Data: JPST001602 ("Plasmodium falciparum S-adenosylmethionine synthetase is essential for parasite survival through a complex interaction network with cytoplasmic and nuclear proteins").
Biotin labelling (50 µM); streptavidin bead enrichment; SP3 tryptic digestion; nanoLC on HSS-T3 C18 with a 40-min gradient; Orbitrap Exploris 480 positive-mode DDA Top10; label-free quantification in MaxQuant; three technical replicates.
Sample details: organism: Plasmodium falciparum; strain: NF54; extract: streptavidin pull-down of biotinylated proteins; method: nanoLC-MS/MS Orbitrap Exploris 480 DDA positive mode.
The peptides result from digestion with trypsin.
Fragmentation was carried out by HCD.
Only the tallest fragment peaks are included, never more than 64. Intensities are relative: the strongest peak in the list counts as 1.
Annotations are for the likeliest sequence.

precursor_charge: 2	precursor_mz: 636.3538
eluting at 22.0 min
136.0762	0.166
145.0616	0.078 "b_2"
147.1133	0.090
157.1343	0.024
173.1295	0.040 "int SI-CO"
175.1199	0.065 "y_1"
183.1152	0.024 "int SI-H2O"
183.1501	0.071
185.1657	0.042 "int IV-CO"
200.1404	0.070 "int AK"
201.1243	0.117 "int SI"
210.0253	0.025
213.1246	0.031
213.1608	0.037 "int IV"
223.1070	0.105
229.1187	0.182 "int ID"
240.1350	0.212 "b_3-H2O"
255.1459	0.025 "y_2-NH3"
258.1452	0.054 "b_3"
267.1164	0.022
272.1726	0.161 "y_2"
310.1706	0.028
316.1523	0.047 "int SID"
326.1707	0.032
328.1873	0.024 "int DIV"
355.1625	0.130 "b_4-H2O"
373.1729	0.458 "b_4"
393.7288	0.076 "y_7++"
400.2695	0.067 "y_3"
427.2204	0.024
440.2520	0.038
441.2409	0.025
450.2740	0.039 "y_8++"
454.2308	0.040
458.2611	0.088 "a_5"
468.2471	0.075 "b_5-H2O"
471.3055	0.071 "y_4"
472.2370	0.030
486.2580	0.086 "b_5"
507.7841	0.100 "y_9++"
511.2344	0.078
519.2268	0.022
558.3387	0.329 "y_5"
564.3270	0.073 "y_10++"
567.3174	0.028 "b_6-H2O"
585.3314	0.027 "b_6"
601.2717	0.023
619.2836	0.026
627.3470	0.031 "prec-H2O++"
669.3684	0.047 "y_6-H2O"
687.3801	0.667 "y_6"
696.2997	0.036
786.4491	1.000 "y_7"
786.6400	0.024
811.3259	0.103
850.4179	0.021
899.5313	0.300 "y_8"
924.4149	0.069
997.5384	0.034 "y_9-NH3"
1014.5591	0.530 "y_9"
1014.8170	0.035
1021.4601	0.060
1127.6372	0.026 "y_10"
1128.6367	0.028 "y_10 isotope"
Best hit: GSIDIVESAKPR [secure]
Matched intensity: 81%